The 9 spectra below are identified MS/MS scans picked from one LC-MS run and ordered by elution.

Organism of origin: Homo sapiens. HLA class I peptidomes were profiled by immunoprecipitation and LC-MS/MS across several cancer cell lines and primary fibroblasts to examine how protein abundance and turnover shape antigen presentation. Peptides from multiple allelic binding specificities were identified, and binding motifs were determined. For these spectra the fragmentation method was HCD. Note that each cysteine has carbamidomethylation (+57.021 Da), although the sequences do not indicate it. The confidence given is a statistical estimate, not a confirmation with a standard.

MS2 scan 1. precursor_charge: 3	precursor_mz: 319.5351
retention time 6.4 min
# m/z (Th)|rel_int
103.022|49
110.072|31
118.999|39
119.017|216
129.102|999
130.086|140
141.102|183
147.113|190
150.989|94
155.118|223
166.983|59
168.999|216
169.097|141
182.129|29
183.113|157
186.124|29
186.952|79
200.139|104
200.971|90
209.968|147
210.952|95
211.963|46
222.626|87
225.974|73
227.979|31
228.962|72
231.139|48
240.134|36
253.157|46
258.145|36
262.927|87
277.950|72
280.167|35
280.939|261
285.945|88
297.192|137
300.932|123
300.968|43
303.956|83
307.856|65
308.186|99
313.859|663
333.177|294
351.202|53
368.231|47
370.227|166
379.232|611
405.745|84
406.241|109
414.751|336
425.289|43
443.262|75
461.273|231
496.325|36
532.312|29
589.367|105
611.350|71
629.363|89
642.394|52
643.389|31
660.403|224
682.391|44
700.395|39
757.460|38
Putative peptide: KAPAKKGEK
Match confidence: near certain
Theoretical neutral mass: 955.5815 Da
Precursor mass error: +2.1 ppm
Bond coverage: 7 of 8
Measured neutral mass: 955.583 Da
Labelled peaks: 129.102 is y1-H2O, 313.859 is p-NH3(3+), 379.232 is y7(2+), 414.751 is y8(2+), 333.177 is y3, 461.273 is y4, 660.403 is y6, 147.113 is y1, 141.102 is AP-CO internal, 370.227 is y7-H2O(2+), 183.113 is b2-NH3, 169.097 is AP internal, 130.086 is y1-NH3, 297.192 is b3, 406.241 is y8-NH3(2+), 589.367 is y5, 200.139 is b2, 222.626 is y4-NH3(2+), 405.745 is b8(2+), 443.262 is y4-H2O, 611.350 is PAKKGE internal, 351.202 is b4-NH3, 642.394 is y6-H2O, 231.139 is y4(2+), 368.231 is b4, 253.157 is y7(3+), 425.289 is PAKK internal, 757.460 is y7, 240.134 is APA internal, 496.325 is b5, 258.145 is y2-H2O, 280.167 is b3-NH3, 182.129 is b2-H2O, 186.124 is KG internal

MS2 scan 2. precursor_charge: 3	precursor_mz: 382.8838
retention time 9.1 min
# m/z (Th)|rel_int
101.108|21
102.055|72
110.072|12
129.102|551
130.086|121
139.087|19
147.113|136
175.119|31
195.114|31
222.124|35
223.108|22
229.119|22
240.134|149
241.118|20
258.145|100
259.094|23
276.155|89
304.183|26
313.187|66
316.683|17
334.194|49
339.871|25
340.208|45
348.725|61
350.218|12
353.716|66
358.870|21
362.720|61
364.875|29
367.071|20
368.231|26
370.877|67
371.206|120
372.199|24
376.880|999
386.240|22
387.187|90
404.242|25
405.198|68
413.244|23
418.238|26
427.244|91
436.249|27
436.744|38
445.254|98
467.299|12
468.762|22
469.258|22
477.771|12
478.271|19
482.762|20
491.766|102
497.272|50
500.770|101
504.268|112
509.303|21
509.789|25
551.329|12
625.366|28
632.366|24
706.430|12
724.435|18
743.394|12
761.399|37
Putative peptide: EKKEKVEEK
Match confidence: near certain
Theoretical neutral mass: 1145.6292 Da
Precursor mass error: +0.3 ppm
Bond coverage: 8 of 8
Measured neutral mass: 1145.630 Da
Labelled peaks: 376.880 is p-H2O(3+), 129.102 is y1-H2O, 240.134 is b2-H2O, 147.113 is y1, 130.086 is y1-NH3, 504.268 is y4, 491.766 is b8-H2O(2+), 500.770 is b8(2+), 258.145 is b2, 445.254 is y7(2+), 427.244 is b7-H2O(2+), 387.187 is y3-H2O, 276.155 is y2, 102.055 is a1, 405.198 is y3, 313.187 is b5-H2O(2+), 362.720 is b6-H2O(2+), 497.272 is b4-H2O, 436.744 is y7-NH3(2+), 761.399 is y6, 625.366 is b5-H2O, 436.249 is b7(2+), 368.231 is b3-H2O, 339.871 is y8(3+), 372.199 is y6-H2O(2+), 632.366 is y5, 259.094 is EE internal, 229.119 is VE internal, 386.240 is b3, 101.108 is K immonium, 509.303 is y8(2+), 241.118 is b2-NH3, 724.435 is b6-H2O, 316.683 is y5(2+), 743.394 is y6-H2O

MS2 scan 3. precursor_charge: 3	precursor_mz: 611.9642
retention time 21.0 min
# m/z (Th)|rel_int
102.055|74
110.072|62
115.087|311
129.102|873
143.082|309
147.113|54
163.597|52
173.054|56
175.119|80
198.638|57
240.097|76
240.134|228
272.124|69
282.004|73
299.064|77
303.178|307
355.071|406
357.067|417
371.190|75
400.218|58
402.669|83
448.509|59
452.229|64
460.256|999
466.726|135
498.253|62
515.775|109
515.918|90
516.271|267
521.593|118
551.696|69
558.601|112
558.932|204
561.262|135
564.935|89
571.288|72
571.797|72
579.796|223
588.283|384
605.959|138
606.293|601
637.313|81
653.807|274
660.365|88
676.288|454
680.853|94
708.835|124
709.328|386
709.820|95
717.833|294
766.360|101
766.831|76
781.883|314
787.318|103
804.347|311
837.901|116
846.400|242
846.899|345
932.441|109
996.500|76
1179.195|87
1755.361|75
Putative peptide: AAEKQMKDKQDEEQR
Match confidence: near certain
Theoretical neutral mass: 1832.8687 Da
Precursor mass error: +1.1 ppm
Bond coverage: 11 of 14
Measured neutral mass: 1832.871 Da
Labelled peaks: 606.293 is p-NH3(3+), 676.288 is y5, 709.328 is y11-NH3(2+), 588.283 is y9(2+), 846.899 is y13(2+) M+1, 781.883 is y12(2+), 115.087 is a2, 804.347 is y6, 143.082 is b2, 303.178 is y2, 717.833 is y11(2+), 653.807 is y10(2+), 846.400 is y13(2+), 579.796 is b10(2+), 605.959 is p-H2O(3+), 466.726 is y7(2+), 561.262 is y4, 708.835 is y11-H2O(2+), 521.593 is y12(3+), 837.901 is y13-NH3(2+), 932.441 is y7, 515.775 is b9(2+), 787.318 is y6-NH3, 766.360 is b13(2+), 637.313 is b11(2+), 175.119 is y1, 102.055 is E immonium, 571.288 is b10-NH3(2+), 272.124 is b3, 400.218 is b4

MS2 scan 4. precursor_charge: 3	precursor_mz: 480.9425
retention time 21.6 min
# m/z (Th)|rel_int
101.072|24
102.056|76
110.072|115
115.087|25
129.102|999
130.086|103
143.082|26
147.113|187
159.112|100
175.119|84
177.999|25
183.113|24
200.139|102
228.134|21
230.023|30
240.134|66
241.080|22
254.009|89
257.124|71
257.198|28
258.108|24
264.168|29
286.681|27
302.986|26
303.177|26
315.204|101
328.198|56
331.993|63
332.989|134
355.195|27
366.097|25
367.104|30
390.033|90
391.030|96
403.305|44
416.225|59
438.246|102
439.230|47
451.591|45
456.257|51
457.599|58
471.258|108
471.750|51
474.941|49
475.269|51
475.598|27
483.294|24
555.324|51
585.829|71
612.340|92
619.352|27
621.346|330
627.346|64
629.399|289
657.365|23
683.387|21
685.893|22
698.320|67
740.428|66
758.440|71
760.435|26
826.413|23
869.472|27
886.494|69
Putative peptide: AKAANVQEPEKKK
Match confidence: near certain
Theoretical neutral mass: 1439.8096 Da
Precursor mass error: -2.7 ppm
Bond coverage: 8 of 12
Measured neutral mass: 1439.806 Da
Labelled peaks: 129.102 is y1-H2O, 621.346 is y11(2+), 629.399 is y5, 147.113 is y1, 130.086 is y1-NH3, 438.246 is b5-H2O, 200.139 is b2, 315.204 is y5(2+), 612.340 is y11-H2O(2+), 102.056 is E immonium, 585.829 is y10(2+), 257.124 is AAN internal, 758.440 is y6, 886.494 is y7, 740.428 is y6-H2O, 456.257 is b5, 555.324 is b6, 475.269 is p-NH3(3+), 474.941 is p-H2O(3+), 439.230 is b5-NH3, 403.305 is y3, 257.198 is y2-H2O, 355.195 is PEK internal, 869.472 is y7-NH3, 483.294 is PEKK internal, 101.072 is Q immonium, 183.113 is b2-NH3, 683.387 is b7

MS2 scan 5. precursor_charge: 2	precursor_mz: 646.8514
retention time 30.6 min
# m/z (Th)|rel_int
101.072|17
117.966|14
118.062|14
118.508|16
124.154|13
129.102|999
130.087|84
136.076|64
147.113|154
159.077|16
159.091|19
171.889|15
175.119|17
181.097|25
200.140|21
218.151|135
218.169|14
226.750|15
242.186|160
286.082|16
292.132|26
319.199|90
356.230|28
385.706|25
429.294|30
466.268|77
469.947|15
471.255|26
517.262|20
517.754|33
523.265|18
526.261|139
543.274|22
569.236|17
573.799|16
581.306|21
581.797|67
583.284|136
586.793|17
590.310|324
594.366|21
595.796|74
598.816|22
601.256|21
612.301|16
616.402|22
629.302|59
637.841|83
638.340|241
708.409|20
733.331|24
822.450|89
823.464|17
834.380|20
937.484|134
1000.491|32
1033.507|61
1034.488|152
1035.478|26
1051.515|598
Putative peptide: LKNDNNKFTAK
Match confidence: near certain
Theoretical neutral mass: 1291.6884 Da
Precursor mass error: -0.2 ppm
Bond coverage: 10 of 10
Measured neutral mass: 1291.688 Da
Labelled peaks: 129.102 is y1-H2O, 1051.515 is y9, 590.310 is y10(2+), 638.340 is p-NH3(2+), 242.186 is b2, 147.113 is y1, 1034.488 is y9-NH3, 526.261 is y9(2+), 218.151 is y2, 937.484 is y8, 319.199 is y3, 822.450 is y7, 130.087 is y1-NH3, 637.841 is p-H2O(2+), 466.268 is y4, 581.797 is y10-NH3(2+), 1033.507 is y9-H2O, 517.754 is y9-NH3(2+), 356.230 is b3, 471.255 is b4, 594.366 is y5, 581.306 is y10-H2O(2+), 200.140 is y2-H2O, 708.409 is y6, 517.262 is y9-H2O(2+), 573.799 is b10(2+)

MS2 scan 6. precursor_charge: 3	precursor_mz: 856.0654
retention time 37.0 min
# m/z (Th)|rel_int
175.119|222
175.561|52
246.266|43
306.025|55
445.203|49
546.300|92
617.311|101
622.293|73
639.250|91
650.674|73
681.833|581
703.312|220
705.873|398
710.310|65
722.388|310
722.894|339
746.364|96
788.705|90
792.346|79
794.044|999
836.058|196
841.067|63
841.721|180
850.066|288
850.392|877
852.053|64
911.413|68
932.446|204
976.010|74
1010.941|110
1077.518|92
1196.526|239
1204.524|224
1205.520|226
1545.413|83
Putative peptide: ADAMAKDRSEEERTTEAEKNER
Match confidence: very likely
Theoretical neutral mass: 2565.1725 Da
Precursor mass error: +0.7 ppm
Bond coverage: 8 of 21
Measured neutral mass: 2565.174 Da
Labelled peaks: 794.044 is y20(3+), 850.392 is p-NH3(3+), 681.833 is y11(2+), 850.066 is p-H2O(3+), 1196.526 is b21(2+), 1205.520 is b11 M+1, 1204.524 is b11, 175.119 is y1, 703.312 is b7, 932.446 is y15(2+), 1010.941 is b18(2+), 617.311 is y10(2+), 746.364 is y12(2+), 1077.518 is y9, 546.300 is y4

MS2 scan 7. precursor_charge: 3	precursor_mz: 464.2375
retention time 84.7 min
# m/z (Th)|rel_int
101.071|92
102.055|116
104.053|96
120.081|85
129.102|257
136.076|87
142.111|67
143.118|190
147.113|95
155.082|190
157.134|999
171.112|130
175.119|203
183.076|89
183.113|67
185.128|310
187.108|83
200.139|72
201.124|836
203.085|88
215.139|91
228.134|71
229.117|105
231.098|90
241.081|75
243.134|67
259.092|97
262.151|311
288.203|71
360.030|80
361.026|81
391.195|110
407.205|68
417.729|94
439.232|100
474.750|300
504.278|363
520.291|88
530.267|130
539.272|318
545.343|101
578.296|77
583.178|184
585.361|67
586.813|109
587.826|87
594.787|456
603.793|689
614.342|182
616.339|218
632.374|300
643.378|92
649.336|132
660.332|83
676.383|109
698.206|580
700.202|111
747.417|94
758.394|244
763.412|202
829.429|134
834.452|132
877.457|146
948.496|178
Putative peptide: ALEEANMKLESR
Match confidence: near certain
Theoretical neutral mass: 1389.6922 Da
Precursor mass error: -1.1 ppm
Bond coverage: 11 of 11
Measured neutral mass: 1389.691 Da
Labelled peaks: 157.134 is a2, 603.793 is y10(2+), 594.787 is y10-H2O(2+), 504.278 is y4, 539.272 is y9(2+), 262.151 is y2, 185.128 is b2, 632.374 is y5, 474.750 is y8(2+), 175.119 is y1, 763.412 is y6, 948.496 is y8, 877.457 is y7, 530.267 is y9-H2O(2+), 102.055 is E immonium, 391.195 is y3, 439.232 is y7(2+), 259.092 is EE internal, 104.053 is M immonium, 215.139 is LE-CO internal, 231.098 is EE-CO internal, 660.332 is y11(2+), 241.081 is EE-H2O internal, 243.134 is LE internal

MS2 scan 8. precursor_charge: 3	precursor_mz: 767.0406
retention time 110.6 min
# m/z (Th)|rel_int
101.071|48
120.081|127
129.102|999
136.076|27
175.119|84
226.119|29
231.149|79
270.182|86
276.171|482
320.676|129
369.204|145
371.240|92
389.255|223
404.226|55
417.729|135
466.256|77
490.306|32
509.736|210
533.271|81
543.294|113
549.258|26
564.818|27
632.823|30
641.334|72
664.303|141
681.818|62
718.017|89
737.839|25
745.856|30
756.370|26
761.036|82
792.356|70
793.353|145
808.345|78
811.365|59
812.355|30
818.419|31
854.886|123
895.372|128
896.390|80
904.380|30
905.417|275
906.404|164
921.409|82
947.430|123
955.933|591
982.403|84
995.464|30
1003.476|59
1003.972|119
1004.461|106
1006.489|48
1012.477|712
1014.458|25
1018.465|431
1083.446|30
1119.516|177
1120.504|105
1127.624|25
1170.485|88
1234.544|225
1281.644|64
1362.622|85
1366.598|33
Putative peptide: FKITTSMQKDTPQEMEQTR
Match confidence: near certain
Theoretical neutral mass: 2298.0984 Da
Precursor mass error: +0.7 ppm
Bond coverage: 18 of 18
Measured neutral mass: 2298.100 Da
Labelled peaks: 1012.477 is b17(2+), 955.933 is y16(2+), 276.171 is b2, 1018.465 is y8, 905.417 is y15(2+), 1234.544 is y10, 389.255 is b3, 509.736 is y8(2+), 1119.516 is y9, 793.353 is y6, 664.303 is y5, 120.081 is F immonium, 854.886 is y14(2+), 947.430 is y16-NH3(2+), 1003.972 is b17-NH3(2+), 371.240 is b3-H2O, 718.017 is y18(3+), 1362.622 is y11, 175.119 is y1, 921.409 is y7, 761.036 is p-H2O(3+), 533.271 is y4, 896.390 is y15-H2O(2+), 641.334 is b11(2+), 1281.644 is b11, 681.818 is y11(2+), 811.365 is y13(2+), 1003.476 is b17-H2O(2+), 404.226 is y3, 101.071 is Q immonium, 490.306 is b4, 818.419 is b14(2+), 632.823 is b11-NH3(2+), 745.856 is y12(2+), 904.380 is y7-NH3, 226.119 is PQ internal

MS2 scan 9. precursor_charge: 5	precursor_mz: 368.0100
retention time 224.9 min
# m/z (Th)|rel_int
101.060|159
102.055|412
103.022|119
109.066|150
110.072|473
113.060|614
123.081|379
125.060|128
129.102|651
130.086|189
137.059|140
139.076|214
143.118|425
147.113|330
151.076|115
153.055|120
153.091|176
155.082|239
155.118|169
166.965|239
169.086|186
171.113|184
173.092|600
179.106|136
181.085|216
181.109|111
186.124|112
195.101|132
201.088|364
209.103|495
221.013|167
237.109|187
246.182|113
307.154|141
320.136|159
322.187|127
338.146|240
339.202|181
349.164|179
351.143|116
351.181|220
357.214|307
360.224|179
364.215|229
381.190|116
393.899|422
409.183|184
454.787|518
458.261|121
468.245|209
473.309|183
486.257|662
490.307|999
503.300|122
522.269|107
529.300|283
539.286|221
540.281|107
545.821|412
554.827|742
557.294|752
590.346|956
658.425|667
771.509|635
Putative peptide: KLDEAVAEAHLGKLNVK at M+1
Match confidence: very likely
Theoretical neutral mass: 1834.0312 Da
Bond coverage: 13 of 16
Measured neutral mass: 1835.014 Da (M+1 peak)
Labelled peaks: 490.307 is y9(2+), 590.346 is y11(2+), 557.294 is b5, 554.827 is y10(2+), 658.425 is y6, 486.257 is b4, 129.102 is y1-H2O, 771.509 is y7, 173.092 is EA-CO internal, 454.787 is y8(2+), 209.103 is AH internal, 110.072 is H immonium, 143.118 is AV-CO internal, 393.899 is y11(3+), 545.821 is y10-H2O(2+), 102.055 is E immonium, 201.088 is EA internal, 147.113 is y1, 357.214 is b3, 529.300 is a5, 338.146 is EAH internal, 364.215 is p-H2O(5+), 539.286 is b5-H2O, 468.245 is b4-H2O, 130.086 is y1-NH3, 171.113 is AV internal, 409.183 is AEAH internal, 473.309 is y4, 339.202 is b3-H2O, 360.224 is y3, 320.136 is EAH-H2O internal, 322.187 is AHL internal, 458.261 is a4, 246.182 is y2, 186.124 is GK internal, 181.109 is AH-CO internal